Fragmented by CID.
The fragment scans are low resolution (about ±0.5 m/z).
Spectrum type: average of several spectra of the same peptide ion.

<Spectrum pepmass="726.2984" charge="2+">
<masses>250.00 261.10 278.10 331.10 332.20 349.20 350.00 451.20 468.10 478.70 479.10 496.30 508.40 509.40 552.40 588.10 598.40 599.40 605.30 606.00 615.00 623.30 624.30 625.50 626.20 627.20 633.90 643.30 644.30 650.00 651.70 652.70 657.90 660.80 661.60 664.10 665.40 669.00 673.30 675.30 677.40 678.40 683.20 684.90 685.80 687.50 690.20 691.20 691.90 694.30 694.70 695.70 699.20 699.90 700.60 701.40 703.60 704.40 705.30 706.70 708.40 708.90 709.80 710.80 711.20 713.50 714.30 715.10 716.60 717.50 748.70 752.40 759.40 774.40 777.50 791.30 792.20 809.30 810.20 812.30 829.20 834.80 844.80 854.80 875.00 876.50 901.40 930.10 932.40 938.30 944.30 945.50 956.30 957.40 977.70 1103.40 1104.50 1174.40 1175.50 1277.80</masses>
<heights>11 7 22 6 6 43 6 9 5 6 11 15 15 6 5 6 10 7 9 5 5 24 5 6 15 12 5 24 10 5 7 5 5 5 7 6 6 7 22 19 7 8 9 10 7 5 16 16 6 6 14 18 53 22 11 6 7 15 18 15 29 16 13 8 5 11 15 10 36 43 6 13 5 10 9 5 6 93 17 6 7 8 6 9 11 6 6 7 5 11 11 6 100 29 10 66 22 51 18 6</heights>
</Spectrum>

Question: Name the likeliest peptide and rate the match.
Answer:
- NYAFFGEDGM[+15.9949]ER (99%)

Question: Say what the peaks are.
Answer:
- a2, 250.00
- b2-NH3, 261.10
- b2, 278.10
- b3-H2O, 331.10
- b3, 349.20
- y3, 451.20
- a4, 468.10
- y8^2, 478.70
- b4-NH3, 479.10
- b4, 496.30
- y4, 508.40
- y4 isotope, 509.40
- y9^2, 552.40
- y5-H2O, 605.30
- y5, 623.30
- y5 isotope, 624.30
- b5-NH3, 626.20
- b5, 643.30
- b5 isotope, 644.30
- b6-NH3, 683.20
- p-H2O^2, 717.50
- y6, 752.40
- y7-H2O, 791.30
- y7-NH3, 792.20
- y7, 809.30
- y7 isotope, 810.20
- b7-NH3, 812.30
- b7, 829.20
- y8-H2O, 938.30
- b8, 944.30
- y8, 956.30
- y8 isotope, 957.40
- y9, 1103.40
- y9 isotope, 1104.50
- y10, 1174.40
- y10 isotope, 1175.50